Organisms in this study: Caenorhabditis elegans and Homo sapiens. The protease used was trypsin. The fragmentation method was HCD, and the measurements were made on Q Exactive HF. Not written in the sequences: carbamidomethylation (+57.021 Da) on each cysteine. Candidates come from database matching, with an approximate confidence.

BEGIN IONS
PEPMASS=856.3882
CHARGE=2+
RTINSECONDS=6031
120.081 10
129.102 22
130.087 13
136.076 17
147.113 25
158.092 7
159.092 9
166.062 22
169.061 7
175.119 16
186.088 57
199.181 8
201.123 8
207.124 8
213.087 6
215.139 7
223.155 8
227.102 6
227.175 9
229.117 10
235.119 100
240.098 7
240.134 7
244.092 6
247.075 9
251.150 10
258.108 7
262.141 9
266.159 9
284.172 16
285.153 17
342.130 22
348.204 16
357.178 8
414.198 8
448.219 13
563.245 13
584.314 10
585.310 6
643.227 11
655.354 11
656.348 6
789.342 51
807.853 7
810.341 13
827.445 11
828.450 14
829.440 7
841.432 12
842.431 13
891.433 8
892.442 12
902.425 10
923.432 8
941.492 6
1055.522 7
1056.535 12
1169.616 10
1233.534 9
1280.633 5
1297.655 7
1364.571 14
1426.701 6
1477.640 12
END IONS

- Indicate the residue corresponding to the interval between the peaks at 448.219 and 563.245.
  That is a gap of 115.026, so it matches aspartate (D) (residue mass 115.027).

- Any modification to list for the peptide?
  No modification to report.

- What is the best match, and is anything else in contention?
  {"PHLMSEDIPEDWDK": 0.99}

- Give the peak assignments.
  147.113 [y1]; 262.141 [y2]; 448.219 [y3]; 563.245 [y4]; 789.342 [y6]; 902.425 [y7]; 1233.534 [y10]; 1364.571 [y11]; 1477.640 [y12]; 807.853 [y13++]; 235.119 [b2]; 348.204 [b3]; 810.341 [b7]; 923.432 [b8]; 129.102 [y1-H2O]; 130.087 [y1-NH3]; 207.124 [a2]; 342.130 [internal PED]; 159.092 [immonium W]

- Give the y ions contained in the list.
  y1, y2, y3, y4, y6, y7, y10, y11, y12 and y13.

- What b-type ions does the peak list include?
  b2, b3, b7 and b8.

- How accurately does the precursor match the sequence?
  With a calculated m/z of 856.3852, the error comes to +3.5 ppm.